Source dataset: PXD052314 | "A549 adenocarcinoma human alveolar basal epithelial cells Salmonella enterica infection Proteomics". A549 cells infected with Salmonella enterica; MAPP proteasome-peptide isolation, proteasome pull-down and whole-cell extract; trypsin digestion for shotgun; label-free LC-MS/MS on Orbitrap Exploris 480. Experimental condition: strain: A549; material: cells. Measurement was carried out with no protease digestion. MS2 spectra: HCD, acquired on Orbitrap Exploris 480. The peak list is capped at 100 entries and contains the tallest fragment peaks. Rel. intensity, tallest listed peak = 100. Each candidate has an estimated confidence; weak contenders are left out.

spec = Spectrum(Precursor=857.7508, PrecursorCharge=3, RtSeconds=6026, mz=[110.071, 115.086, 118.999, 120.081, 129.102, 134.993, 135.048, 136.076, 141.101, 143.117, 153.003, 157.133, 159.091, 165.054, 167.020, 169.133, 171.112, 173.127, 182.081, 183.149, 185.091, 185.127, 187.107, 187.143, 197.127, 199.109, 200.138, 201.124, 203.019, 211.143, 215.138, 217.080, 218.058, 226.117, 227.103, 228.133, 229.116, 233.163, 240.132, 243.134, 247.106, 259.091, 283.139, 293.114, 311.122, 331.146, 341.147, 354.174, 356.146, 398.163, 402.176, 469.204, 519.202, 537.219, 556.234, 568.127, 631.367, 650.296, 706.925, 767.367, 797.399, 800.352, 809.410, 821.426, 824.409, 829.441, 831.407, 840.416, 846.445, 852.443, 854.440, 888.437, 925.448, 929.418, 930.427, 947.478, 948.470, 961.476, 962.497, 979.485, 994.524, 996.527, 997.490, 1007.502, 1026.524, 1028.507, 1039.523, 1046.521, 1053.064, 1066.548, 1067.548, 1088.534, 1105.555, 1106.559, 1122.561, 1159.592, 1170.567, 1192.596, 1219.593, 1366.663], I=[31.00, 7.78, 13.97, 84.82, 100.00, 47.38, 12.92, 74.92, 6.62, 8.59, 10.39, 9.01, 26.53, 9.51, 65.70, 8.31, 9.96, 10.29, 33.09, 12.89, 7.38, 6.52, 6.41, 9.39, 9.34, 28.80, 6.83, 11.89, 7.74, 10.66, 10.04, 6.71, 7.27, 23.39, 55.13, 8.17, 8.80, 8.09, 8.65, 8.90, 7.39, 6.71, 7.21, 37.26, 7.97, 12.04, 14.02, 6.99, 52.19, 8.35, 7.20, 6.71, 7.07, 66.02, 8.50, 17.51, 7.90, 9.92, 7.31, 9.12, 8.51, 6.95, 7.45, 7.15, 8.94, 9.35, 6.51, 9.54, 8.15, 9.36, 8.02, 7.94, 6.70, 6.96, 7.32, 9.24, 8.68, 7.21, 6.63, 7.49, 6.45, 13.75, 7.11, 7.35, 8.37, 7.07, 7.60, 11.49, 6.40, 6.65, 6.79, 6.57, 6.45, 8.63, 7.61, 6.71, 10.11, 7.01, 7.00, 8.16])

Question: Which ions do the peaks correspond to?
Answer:
  120.081 F immonium
  136.076 Y immonium
  182.081 y1
  226.117 b3
  283.139 internal GPQ
  293.114 y2-H2O
  311.122 y2
  341.147 internal PQD
  354.174 b4
  356.146 internal PEE
  469.204 b5
  519.202 y4-H2O
  537.219 y4
  556.234 b6
  650.296 y5
  800.352 b8
  831.407 b16^2+
  929.418 b9
  930.427 b9 iso1
  961.476 b18^2+
  1066.548 b20^2+
  1122.561 b21-NH3^2+

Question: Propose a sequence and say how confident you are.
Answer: AGPQDSPFEGGTFKLELFLPEEY, high, 99%

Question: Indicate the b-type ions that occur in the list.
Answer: b3, b4, b5, b6, b8, b9, b16, b18 and b20.